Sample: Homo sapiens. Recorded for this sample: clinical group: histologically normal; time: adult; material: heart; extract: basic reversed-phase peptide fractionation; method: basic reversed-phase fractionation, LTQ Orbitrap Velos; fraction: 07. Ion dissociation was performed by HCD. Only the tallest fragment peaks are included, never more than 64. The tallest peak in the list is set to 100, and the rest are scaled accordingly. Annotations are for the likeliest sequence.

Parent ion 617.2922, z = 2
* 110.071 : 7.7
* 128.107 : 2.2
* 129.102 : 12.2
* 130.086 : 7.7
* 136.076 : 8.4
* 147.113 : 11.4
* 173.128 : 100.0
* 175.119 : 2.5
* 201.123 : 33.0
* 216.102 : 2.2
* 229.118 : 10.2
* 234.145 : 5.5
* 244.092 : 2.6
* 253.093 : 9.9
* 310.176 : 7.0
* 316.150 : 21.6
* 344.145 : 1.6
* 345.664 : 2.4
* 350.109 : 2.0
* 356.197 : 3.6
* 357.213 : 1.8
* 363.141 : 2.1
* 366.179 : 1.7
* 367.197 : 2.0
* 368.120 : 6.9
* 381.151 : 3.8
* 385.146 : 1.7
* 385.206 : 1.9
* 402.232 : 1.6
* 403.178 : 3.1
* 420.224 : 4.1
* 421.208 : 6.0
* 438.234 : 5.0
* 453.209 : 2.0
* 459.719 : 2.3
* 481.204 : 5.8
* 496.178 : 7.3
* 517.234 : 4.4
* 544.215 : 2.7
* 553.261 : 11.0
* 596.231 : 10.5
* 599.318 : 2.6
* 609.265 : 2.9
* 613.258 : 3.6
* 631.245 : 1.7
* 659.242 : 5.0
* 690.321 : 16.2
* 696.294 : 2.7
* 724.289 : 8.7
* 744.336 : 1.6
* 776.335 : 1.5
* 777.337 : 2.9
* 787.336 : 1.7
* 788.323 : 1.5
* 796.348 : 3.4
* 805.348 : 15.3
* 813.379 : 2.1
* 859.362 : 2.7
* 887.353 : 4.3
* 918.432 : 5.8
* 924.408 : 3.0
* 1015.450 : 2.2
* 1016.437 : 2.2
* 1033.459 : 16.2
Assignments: 147.113 = y1 | 310.176 = y2 | 438.234 = y3 | 553.261 = y4 | 690.321 = y5 | 345.664 = y5^2 | 805.348 = y6 | 403.178 = y6^2 | 918.432 = y7 | 459.719 = y7^2 | 1033.459 = y8 | 517.234 = y8^2 | 201.123 = b2 | 316.150 = b3 | 796.348 = b7 | 924.408 = b8 | 129.102 = y1-18 | 130.086 = y1-17 | 420.224 = y3-18 | 421.208 = y3-17 | 787.336 = y6-18 | 788.323 = y6-17 | 1015.450 = y8-18 | 1016.437 = y8-17 | 173.128 = a2 | 229.118 = int. LD | 244.092 = int. N[Deamidated]Q | 253.093 = int. DH | 344.145 = int. DID | 366.179 = int. IDH | 368.120 = int. DHN[Deamidated] | 381.151 = int. HN[Deamidated]Q | 481.204 = int. DIDH | 496.178 = int. DHN[Deamidated]Q | 544.215 = int. HN[Deamidated]QY | 110.071 = Imm-H | 136.076 = Imm-Y
First choice: SLDIDHN[Deamidated]QYK
Est. probability: 99%
Modified residues: deamidation on N7
Molecular formula: C53H80N14O20
Error: +2.0 ppm
Backbone bonds with an ion: 8 of 9
Precursor neutral mass: 1232.570 Da
Stretches of unproven order: S1-L2